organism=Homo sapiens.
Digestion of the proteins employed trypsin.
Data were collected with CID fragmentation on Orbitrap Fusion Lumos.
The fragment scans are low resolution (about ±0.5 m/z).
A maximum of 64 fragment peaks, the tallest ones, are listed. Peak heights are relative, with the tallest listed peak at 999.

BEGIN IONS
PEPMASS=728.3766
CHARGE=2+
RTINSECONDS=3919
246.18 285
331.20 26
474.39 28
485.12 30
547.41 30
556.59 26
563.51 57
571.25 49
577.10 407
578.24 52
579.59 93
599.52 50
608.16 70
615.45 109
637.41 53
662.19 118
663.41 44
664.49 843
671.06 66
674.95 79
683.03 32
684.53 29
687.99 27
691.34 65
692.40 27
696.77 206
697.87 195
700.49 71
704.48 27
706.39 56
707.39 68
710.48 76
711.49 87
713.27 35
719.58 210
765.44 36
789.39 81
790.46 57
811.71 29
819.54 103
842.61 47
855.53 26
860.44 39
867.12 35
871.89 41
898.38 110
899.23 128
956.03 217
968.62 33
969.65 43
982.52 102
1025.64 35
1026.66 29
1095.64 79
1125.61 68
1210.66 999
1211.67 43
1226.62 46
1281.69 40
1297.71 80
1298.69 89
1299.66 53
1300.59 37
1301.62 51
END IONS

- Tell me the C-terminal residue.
  Arginine, symbol R.

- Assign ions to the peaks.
  246.18 = y2, 474.39 = y4, 637.41 = y5, 765.44 = y6, 1125.61 = y9, 563.51 = y9^2+, 331.20 = b1, 691.34 = b4, 819.54 = b5, 982.52 = b6, 1095.64 = b7, 1210.66 = b8, 1281.69 = b9, 860.44 = y7-H2O, 719.58 = precursor-H2O^2+, 692.40 = b4 M+1, 1211.67 = b8 M+1

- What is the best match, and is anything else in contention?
  [TMT6plex]-TSC[Carbamidomethyl]LQYLDAR - very high, 99%

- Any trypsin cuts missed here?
  Count: 0.

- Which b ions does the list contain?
  b1, b4, b5, b6, b7, b8 and b9.

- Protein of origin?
  Protein phosphatase 1 regulatory subunit 37 (PPP1R37, O75864), residues 190 to 199.